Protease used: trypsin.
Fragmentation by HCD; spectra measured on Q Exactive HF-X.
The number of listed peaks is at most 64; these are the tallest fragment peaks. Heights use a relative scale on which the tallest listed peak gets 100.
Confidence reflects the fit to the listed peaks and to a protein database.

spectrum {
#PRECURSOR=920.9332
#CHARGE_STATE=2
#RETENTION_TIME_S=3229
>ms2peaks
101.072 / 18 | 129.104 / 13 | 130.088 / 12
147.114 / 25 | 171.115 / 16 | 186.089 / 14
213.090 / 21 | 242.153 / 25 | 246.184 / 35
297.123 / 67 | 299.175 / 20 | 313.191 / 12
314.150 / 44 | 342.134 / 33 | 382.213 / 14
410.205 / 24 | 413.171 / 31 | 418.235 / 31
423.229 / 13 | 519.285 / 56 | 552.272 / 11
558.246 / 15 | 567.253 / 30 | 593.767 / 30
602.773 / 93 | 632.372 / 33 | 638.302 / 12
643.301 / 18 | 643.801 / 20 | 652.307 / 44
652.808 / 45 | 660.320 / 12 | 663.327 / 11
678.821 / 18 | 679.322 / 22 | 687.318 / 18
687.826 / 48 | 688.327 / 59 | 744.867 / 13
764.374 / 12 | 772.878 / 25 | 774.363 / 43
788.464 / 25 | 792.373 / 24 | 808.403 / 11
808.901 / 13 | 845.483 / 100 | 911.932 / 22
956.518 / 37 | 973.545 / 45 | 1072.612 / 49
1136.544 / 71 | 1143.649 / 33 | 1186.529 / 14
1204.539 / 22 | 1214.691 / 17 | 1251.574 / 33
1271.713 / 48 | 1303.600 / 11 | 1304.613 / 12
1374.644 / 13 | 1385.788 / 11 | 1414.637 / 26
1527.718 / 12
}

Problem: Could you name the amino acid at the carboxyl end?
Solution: Lysine [K].

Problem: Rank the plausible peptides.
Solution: QGQLYDPDQMLEFEK (confidence 99%)

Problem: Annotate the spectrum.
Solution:
101.072  a1
129.104  y1-H2O
130.088  y1-NH3
147.114  y1
186.089  b2
297.123  b3-NH3
299.175  int. GQL
314.150  b3
410.205  b4-NH3
423.229  y3
552.272  y4
687.318  b6-H2O
911.932  precursor-H2O++
1136.544  y9
1251.574  y10
1414.637  y11
1527.718  y12

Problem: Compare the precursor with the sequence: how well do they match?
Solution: Theory gives m/z 920.9247; the error is then +9.2 ppm.

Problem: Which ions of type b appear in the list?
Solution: b2 and b3.

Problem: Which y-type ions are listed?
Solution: y1, y3, y4, y9, y10, y11 and y12.